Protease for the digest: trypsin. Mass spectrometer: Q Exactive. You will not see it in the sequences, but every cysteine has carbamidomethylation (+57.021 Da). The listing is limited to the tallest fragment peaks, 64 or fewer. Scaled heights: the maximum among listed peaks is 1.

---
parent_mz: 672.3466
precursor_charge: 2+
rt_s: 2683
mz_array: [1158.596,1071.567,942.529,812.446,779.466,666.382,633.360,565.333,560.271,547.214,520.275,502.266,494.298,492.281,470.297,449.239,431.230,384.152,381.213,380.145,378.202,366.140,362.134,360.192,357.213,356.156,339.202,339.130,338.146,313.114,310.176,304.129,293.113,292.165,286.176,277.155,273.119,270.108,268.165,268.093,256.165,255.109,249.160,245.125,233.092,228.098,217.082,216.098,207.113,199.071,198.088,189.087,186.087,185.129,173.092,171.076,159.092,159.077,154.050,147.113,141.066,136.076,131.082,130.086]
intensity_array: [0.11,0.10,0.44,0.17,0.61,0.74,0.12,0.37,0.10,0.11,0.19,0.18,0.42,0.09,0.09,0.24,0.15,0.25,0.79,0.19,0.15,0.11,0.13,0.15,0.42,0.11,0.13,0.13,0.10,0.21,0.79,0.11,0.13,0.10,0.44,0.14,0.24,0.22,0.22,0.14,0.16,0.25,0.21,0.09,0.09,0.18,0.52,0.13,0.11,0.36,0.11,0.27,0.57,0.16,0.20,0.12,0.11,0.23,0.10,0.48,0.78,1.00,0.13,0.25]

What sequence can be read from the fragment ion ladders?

The precursor has m/z 672.3466 and charge 2+, which gives a neutral mass of 1342.679 Da.

The y-ion series, read from the C-terminus, with a start of 19.018 (water plus a proton):
y1 147.113: +128.095 = K
y2 310.176: +163.063 = Y
y3 381.213: +71.037 = A
y4 494.298: +113.085 = L/I
y5 565.333: +71.035 = A
y6 666.382: +101.049 = T
y7 779.466: +113.084 = L/I
y8 942.529: +163.063 = Y
y9 1071.567: +129.038 = E
y10 1158.596: +87.029 = S
Subtracting the last y ion from MH+: 185.09 = maybe A + N, or G + Q; order not shown

The b-ion series, read from the N-terminus, with a start of 1.007 (one proton):
b? 186.087: +185.080 = maybe A + N, or G + Q; order not shown
b? 273.119: +87.032 = S

So far the sequence reads <gap 185.080>SEYLTALAYK, with masses in place of the unread parts. L = Leu or Ile.

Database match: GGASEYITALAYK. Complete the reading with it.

GGA accounts for the 185.080 gap (calc. 185.080).
Total: 1342.677 Da calculated, 1342.679 Da from the precursor.

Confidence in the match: 99%
Peak identities:
  136.08 Y immonium
  381.21 y3
  310.18 y2
  141.07 AS-H2O internal
  666.38 y6
  779.47 y7
  186.09 b3
  217.08 SE internal
  147.11 y1
  942.53 y8
  286.18 ITA internal
  357.21 TALA internal
  494.30 y4
  565.33 y5
  199.07 SE-H2O internal
  189.09 SE-CO internal
  130.09 y1-NH3
  384.15 b5-H2O
  255.11 b4-H2O
  273.12 b4
  449.24 YITA internal
  159.08 AS internal
  268.17 ITA-H2O internal
  249.16 YI-CO internal
  173.09 TA internal
  380.15 SEY internal
  256.17 ALA internal
  185.13 AL internal
  360.19 YIT-H2O internal
  378.20 YIT internal
  277.16 YI internal
  362.13 SEY-H2O internal
  216.10 GAS internal
  131.08 AS-CO internal
  293.11 EY internal
  198.09 GAS-H2O internal
  1158.60 y10
  547.21 b6-H2O
  1071.57 y9
  292.17 y2-H2O
  245.13 a4